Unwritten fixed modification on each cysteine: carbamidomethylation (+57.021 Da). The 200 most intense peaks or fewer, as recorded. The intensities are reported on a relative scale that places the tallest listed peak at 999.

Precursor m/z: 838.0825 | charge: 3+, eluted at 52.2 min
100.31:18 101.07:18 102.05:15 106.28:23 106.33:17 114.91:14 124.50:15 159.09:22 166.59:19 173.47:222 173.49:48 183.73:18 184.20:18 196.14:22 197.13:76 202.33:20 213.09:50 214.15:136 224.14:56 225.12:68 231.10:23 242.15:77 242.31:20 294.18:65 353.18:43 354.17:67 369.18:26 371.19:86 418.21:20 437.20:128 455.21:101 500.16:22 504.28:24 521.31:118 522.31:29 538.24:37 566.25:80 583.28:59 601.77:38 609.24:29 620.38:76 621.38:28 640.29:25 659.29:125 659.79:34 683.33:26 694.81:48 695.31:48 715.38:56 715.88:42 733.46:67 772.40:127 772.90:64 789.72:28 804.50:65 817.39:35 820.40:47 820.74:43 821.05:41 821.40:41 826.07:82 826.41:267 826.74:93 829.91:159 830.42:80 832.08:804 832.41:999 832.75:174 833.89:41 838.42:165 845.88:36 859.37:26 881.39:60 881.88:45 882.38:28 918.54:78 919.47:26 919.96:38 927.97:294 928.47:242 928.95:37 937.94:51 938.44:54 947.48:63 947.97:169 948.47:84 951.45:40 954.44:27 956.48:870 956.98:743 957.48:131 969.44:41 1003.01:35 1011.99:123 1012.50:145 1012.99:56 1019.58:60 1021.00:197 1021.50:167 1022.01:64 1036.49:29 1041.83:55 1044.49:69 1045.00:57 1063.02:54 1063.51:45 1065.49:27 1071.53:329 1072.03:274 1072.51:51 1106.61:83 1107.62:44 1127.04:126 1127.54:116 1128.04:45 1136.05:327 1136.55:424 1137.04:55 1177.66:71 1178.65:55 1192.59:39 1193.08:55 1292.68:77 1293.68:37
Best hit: QLETEGPVDNHDASTNALVNLFK - very high
PTMs: none
Chemical formula: C108H170N30O39
Calculated monoisotopic mass: 2511.2241 Da
Cleavages seen: 19 of 22
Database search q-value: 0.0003
Organism: Schizosaccharomyces japonicus
Peak assignments: 101.07 a1, 102.05 Imm-E, 197.13 internal PV, 213.09 internal ET-H2O, 214.15 a2, 224.14 b2-H2O, 225.12 b2-NH3, 231.10 internal ET, 242.15 b2, 294.18 y2, 353.18 b3-H2O, 354.17 b3-NH3, 369.18 internal GPVD, 371.19 b3, 455.21 b4-NH3, 504.28 y4-NH3, 521.31 y4, 522.31 y4 iso1, 583.28 b5-H2O, 601.77 b11-H2O²⁺, 620.38 y5, 621.38 y5 iso1, 640.29 b6-H2O, 659.29 b12-H2O²⁺, 659.79 b12-H2O²⁺ iso1, 694.81 b13-H2O²⁺, 695.31 b13-NH3²⁺, 715.38 y13²⁺, 715.88 y13²⁺ iso1, 733.46 y6, 772.40 y14²⁺, 772.90 y14²⁺ iso1, 804.50 y7, 829.91 y15²⁺, 830.42 y15²⁺ iso1, 832.08 precursor-H2O³⁺, 832.41 precursor-H2O³⁺ iso1, 832.75 precursor-H2O³⁺ iso2, 845.88 b16-H2O²⁺, 881.39 b17-H2O²⁺, 881.88 b17-NH3²⁺, 882.38 b17-NH3²⁺ iso1, 918.54 y8, 919.47 y17-NH3²⁺, 927.97 y17²⁺, 928.47 y17²⁺ iso1, 937.94 b18-H2O²⁺, 938.44 b18-H2O²⁺ iso1, 947.48 y18-H2O²⁺, 947.97 y18-NH3²⁺, 948.47 y18-NH3²⁺ iso1, 951.45 b9-H2O, 956.48 y18²⁺, 956.98 y18²⁺ iso1, 957.48 y18²⁺ iso2, 969.44 b9, 1011.99 y19-H2O²⁺, 1012.50 y19-H2O²⁺ iso1, 1012.99 y19-H2O²⁺ iso2, 1019.58 y9, 1021.00 y19²⁺, 1021.50 y19²⁺ iso1, 1022.01 y19²⁺ iso2, 1044.49 b20-H2O²⁺, 1063.02 y20-NH3²⁺, 1063.51 y20-NH3²⁺ iso1, 1065.49 b10-H2O, 1071.53 y20²⁺, 1072.03 y20²⁺ iso1, 1106.61 y10, 1127.04 y21-H2O²⁺, 1127.54 y21-H2O²⁺ iso1, 1128.04 y21-H2O²⁺ iso2, 1136.05 y21²⁺, 1136.55 y21²⁺ iso1, 1177.66 y11, 1192.59 y22²⁺, 1193.08 y22²⁺ iso1, 1292.68 y12, 1293.68 y12 iso1

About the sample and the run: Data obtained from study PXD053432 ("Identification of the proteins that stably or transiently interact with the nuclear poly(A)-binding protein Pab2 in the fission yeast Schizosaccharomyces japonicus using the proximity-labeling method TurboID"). The sample was obtained from Schizosaccharomyces japonicus. Cells lysed in RIPA buffer; biotinylated proteins captured on streptavidin beads, trypsin-digested, desalted on SOLAµ plates; label-free nanoLC-MS/MS (Easy-nLC 1200, 60-min C18 gradient) on Orbitrap Fusion; MaxQuant search. Sample details: material: vegetative cells; genotype: Pab2-TurboID fusion; treatment: bait: Pab2-TurboID proximity labeling; extract: streptavidin enrichment of biotinylated proteins. Digestion: trypsin. MS instrument: Orbitrap Fusion | fragmentation: HCD.